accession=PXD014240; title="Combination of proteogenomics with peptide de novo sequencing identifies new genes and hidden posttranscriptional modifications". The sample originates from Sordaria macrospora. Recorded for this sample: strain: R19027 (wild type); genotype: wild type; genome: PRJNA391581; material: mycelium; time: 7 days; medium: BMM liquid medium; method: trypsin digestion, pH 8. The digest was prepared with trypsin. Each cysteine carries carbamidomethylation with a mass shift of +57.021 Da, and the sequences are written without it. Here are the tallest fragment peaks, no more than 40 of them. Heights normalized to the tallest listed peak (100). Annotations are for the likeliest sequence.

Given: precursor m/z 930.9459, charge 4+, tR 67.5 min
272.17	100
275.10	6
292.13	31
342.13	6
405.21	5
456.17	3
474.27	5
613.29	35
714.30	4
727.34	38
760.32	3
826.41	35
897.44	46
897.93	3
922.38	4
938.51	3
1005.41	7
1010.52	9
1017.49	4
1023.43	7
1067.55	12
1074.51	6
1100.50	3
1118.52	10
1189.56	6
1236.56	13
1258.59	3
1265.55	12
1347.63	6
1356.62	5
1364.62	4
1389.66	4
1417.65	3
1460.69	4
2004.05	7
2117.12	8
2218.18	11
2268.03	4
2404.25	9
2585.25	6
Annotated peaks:
y2+ +PR 272.17
y5+ +PED 613.29
y6+ +N 727.34
y7+ +V 826.41
y8+ +A 897.44
y10+ +GI 1067.55
y24+ 2585.25
b2+ +YQ 292.13
b3+ +I 405.21
b8+ 922.38
b9+ +T 1023.43
b11+ +IE 1265.55
b12+ +V 1364.62
b20+ 2268.03
b2-NH3+ 275.10
b9-H2O+ 1005.41
b13-H2O+ 1417.65
internal-PED 342.13
internal-NPED 456.17
Rank 1: YQIDGSEETIEVATTRPETM[Oxidation]LGDTGIAVNPEDPR - fairly confident
Modifications: oxidation on M20
Calculated monoisotopic mass: 3719.7472 Da
Explained intensity: 74%
Backbone bonds with an ion: 14 of 33
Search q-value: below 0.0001
Protein: Valine--tRNA ligase, mitochondrial (SMACR_05409, A0A8S8ZMW2)
Protein's organism: Sordaria macrospora
Neutral mass: 3719.754 Da
Order not shown by the fragments: Y1-Q2, D4-E8, A13-M20, L21-T24, G25-I26, P30-D32, P33-R34